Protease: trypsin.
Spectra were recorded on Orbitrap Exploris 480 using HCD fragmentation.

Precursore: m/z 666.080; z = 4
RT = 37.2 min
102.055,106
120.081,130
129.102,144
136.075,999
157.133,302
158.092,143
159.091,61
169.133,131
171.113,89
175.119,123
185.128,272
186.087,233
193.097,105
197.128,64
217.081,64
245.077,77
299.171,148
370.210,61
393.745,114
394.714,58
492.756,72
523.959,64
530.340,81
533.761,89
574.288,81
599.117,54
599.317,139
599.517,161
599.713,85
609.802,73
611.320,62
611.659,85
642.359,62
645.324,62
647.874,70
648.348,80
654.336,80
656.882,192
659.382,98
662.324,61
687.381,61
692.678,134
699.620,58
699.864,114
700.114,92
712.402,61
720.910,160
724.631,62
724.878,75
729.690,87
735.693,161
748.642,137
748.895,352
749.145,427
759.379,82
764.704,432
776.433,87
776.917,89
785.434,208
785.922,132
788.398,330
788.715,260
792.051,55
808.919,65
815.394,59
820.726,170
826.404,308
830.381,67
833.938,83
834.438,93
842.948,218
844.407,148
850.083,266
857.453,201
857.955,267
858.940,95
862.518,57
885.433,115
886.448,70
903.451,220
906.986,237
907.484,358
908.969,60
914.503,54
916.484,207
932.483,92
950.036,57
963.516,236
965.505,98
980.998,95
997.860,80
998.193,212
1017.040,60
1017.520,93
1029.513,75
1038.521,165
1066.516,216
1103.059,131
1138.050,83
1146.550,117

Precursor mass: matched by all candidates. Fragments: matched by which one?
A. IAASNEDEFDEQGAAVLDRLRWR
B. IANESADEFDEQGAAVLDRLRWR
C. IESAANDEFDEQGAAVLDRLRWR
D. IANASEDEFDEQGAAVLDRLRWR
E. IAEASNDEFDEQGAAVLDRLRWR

Option: D; peptide: IANASEDEFDEQGAAVLDRLRWR. b and y ions that find a matching peak: 18 for A, 18 for B, 14 for C, 21 for D and 16 for E.

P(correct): 0.99
Identified fragments:
ion	m/z
immonium E	102.055
immonium F	120.081
a2+	157.133
y1-NH3+	158.092
immonium W	159.091
y1+	175.119
b2+	185.128
int. AN	186.087
int. SE	217.081
int. ED	245.077
b3+	299.171
b4+	370.210
y5++	393.745
y13+++	523.959
y15+++	611.320
y15+++ M+1	611.659
y11-H2O++	647.874
y16+++	654.336
y11++	656.882
y17+++	692.678
y12-NH3++	712.402
y12++	720.910
y18+++	735.693
y19+++	764.704
y13-H2O++	776.433
y13-NH3++	776.917
y13++	785.434
y21+++	826.404
y14-H2O++	833.938
y14-NH3++	834.438
y14++	842.948
y22+++	850.083
y15-H2O++	907.484
y15++	916.484
y16++	980.998
y17-H2O++	1029.513
y17++	1038.521
y19-NH3++	1138.050
y19++	1146.550
Another precursor seems to contribute: IGYPVMVRPSFVLGGRGMEVIYDEENLKR [z=5] - b2+ 171.113, y4+ 530.340, y5+ 659.382, y7+ 903.451, y8+ 1066.516